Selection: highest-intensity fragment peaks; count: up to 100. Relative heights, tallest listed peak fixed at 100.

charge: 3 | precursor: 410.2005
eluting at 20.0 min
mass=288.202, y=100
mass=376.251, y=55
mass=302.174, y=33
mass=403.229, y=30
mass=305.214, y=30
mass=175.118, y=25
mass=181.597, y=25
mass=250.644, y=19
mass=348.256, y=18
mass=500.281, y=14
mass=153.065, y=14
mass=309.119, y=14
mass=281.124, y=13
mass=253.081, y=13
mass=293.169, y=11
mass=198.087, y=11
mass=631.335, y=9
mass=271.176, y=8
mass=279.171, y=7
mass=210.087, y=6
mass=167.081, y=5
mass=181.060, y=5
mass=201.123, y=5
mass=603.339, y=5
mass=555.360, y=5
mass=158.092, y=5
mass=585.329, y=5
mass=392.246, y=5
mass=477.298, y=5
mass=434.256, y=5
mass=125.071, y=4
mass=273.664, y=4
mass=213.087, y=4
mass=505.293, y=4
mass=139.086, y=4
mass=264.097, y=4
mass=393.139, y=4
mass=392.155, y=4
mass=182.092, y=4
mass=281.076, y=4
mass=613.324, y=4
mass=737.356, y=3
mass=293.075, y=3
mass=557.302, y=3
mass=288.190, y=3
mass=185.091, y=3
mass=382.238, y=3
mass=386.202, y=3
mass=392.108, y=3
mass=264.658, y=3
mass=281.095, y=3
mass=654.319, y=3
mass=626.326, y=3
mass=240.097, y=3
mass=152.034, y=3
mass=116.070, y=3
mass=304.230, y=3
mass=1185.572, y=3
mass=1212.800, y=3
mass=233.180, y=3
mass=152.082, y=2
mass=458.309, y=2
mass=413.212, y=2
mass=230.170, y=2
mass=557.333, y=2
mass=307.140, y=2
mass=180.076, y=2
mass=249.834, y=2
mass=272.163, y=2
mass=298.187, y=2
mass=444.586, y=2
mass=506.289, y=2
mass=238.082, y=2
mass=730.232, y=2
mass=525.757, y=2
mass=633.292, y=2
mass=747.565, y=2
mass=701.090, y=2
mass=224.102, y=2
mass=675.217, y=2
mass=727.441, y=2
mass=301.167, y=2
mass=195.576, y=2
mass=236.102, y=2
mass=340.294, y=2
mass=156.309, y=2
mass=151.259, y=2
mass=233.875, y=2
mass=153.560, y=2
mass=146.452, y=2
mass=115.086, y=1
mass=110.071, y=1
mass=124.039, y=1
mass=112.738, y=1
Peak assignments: 158.092 (y1-NH3), 175.118 (y1), 185.091 (internal PD-CO), 213.087 (internal PD), 250.644 (y4++), 271.176 (y2-NH3), 288.202 (y2), 305.214 (intact tag), 348.256 (a1), 376.251 (b1), 386.202 (y3-NH3), 403.229 (y3), 477.298 (a2), 500.281 (y4), 505.293 (b2), 557.302 (y5), 626.326 (y6-H3PO4), 631.335 (b4-H3PO4)
Peptide candidates:
- (tmtpro)-AES(ph)GPDLR, probability 0.99
Mods: a TMTpro tag on the N-terminus and phosphorylation on S3; Chemical formula: C42[13C]7H83N12[15N]2O20P; Theoretical neutral mass: 1227.5821 Da; Matched intensity: 51%; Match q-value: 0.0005; Protein: Desmoplakin (Dsp, E9Q557); Neutral mass: 1227.580 Da; Order taken from the database: none

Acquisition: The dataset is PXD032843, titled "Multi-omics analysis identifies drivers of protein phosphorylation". The origin of the sample is Mus musculus. Digestion was done with trypsin. Fragmentation method: HCD.